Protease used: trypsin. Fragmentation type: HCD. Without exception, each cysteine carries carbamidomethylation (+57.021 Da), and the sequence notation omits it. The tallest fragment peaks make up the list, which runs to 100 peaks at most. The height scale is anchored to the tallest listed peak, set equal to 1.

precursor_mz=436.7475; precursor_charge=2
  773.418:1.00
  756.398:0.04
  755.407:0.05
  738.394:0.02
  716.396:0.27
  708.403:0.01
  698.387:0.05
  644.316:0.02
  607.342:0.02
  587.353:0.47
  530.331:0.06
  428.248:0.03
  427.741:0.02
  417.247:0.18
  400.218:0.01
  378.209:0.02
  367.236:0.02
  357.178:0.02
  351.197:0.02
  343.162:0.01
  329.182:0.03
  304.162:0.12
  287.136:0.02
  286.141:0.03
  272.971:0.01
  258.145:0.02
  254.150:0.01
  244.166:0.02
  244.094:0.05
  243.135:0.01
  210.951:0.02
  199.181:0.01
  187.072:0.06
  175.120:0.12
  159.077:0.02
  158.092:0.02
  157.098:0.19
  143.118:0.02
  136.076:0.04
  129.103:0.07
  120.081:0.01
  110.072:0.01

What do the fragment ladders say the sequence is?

The precursor at m/z 436.7475, charge 2+, has a neutral mass of 871.480 Da.

y ladder, read from the C-terminal end, beginning with water plus a proton (19.018):
y1 175.120: +156.102 = R
y2 304.162: +129.042 = E
y3 417.247: +113.085 = L/I
y4 530.331: +113.084 = L/I
y5 587.353: +57.022 = G
y6 716.396: +129.043 = a gap consistent with E
y7 773.418: +57.022 = G
From the last y ion to the whole peptide (MH+): 99.07 = V

b ladder as read from the N-terminus, with a proton (1.007) as the base:
b? 157.098: +156.091 = maybe R, or G + V; order not shown
b? 286.141: +129.043 = a gap consistent with E
b? 343.162: +57.021 = G

Together the steps give VG[129.043]GLLER, with each open stretch written as its mass. L is written for L/I.

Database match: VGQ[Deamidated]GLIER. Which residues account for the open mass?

129.043 = Q[Deamidated] (calculated 129.043)
The whole peptide comes to 871.476 Da, against 871.480 measured.

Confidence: 99%
Matched peaks: a2 = 129.103 | b2 = 157.098 | y1-NH3 = 158.092 | GQ[Deamidated]-CO internal = 159.077 | y1 = 175.120 | GQ[Deamidated] internal = 187.072 | IE internal = 243.135 | GQ[Deamidated]G internal = 244.094 | a3 = 258.145 | b3 = 286.141 | y2-NH3 = 287.136 | y2 = 304.162 | b4 = 343.162 | GQ[Deamidated]GL internal = 357.178 | y7-H2O²⁺ = 378.209 | y3-NH3 = 400.218 | y3 = 417.247 | p-H2O²⁺ = 427.741 | y4 = 530.331 | y5 = 587.353 | y6-H2O = 698.387 | y6 = 716.396 | y7-H2O = 755.407 | y7-NH3 = 756.398 | y7 = 773.418